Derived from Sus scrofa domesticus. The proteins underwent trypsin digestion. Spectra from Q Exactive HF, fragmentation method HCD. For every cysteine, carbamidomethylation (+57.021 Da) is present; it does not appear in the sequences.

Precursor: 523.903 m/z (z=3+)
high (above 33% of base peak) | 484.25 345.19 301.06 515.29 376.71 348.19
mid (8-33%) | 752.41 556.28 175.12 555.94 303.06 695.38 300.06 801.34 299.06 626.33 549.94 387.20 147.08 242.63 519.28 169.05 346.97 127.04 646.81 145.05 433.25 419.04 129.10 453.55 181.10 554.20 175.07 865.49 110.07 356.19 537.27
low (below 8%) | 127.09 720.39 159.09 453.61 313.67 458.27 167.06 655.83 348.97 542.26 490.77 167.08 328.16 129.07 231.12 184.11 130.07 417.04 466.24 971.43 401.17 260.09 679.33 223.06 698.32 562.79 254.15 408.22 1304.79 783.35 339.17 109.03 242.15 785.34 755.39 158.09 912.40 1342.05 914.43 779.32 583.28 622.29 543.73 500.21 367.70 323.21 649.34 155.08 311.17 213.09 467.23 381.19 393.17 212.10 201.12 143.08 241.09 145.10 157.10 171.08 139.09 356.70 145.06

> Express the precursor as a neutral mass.
That works out to 1568.687 Da: (m/z − 1.00728) × 3.

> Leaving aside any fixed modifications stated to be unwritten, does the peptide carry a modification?
No modification to report.

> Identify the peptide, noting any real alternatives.
SSTEKHDWDPPDR - firm

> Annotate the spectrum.
Imm-H (110.07), a2 (147.08), y1-NH3 (158.09), Imm-W (159.09), b2 (175.07), y1 (175.12), y4²⁺ (242.63), int(KHD) (381.19), y3 (387.20), b7²⁺ (393.17), y4-H2O (466.24), y4 (484.25), b9²⁺ (543.73), int(HDWD) (554.20), y11²⁺ (698.32), b7 (785.34), b8 (971.43)

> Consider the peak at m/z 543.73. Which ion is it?
The signal at m/z 543.73 is annotated b9²⁺: the first 9 residues (SSTEKHDWD), charge 2+.

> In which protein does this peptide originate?
Sorbin and SH3 domain-containing protein 2 (SORBS2, P28220), residues 105 to 117; it is shared, with other genes numbering 26.